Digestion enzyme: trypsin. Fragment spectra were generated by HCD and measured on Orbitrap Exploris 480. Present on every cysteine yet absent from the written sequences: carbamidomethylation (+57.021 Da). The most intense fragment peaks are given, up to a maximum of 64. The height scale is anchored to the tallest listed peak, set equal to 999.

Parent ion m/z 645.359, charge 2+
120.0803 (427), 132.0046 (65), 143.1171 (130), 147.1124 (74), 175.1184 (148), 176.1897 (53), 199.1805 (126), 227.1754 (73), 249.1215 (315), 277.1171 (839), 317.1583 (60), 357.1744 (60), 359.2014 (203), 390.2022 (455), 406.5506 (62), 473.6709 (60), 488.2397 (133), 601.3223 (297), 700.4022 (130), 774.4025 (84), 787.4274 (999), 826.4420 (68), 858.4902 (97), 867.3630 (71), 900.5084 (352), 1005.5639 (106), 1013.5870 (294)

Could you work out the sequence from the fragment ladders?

The precursor ion (m/z 645.359, charge 2+) has a neutral mass of 1288.703 Da.

y ladder as read from the C-terminus, with water plus a proton (19.018) as the base:
y1 175.1184: +156.1006 = R
y3 359.2014: +184.0830 = maybe P + S; order not shown
y4 488.2397: +129.0383 = E
y5 601.3223: +113.0826 = L/I
y6 700.4022: +99.0799 = V
y7 787.4274: +87.0252 = S
y8 900.5084: +113.0810 = L/I
y9 1013.5870: +113.0786 = L/I
Between the last y ion and the whole peptide (MH+): 276.12 = maybe E + F; order not shown

b ions in order from the N-terminus, measured from a proton (1.007):
b2 277.1171: +276.1098 = maybe E + F; order not shown
b3 390.2022: +113.0851 = L/I

These singly charged ions give only part of the sequence: (276.1098 Da)LLSVLE(184.0830 Da)R. Leu and Ile weigh the same, so both are written L.

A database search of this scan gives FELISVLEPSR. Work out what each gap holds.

- FE: calculated 276.111, observed 276.1098
- PS: calculated 184.085, observed 184.0830
The whole peptide comes to 1288.703 Da, against 1288.703 measured.

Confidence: 99%
Identified fragments:
m/z 175.1184: y(1)
m/z 359.2014: y(3)
m/z 488.2397: y(4)
m/z 601.3223: y(5)
m/z 700.4022: y(6)
m/z 787.4274: y(7)
m/z 900.5084: y(8)
m/z 1013.5870: y(9)
m/z 277.1171: b(2)
m/z 390.2022: b(3)
m/z 249.1215: a(2)
m/z 199.1805: internal LI-CO
m/z 227.1754: internal LI
m/z 120.0803: immonium F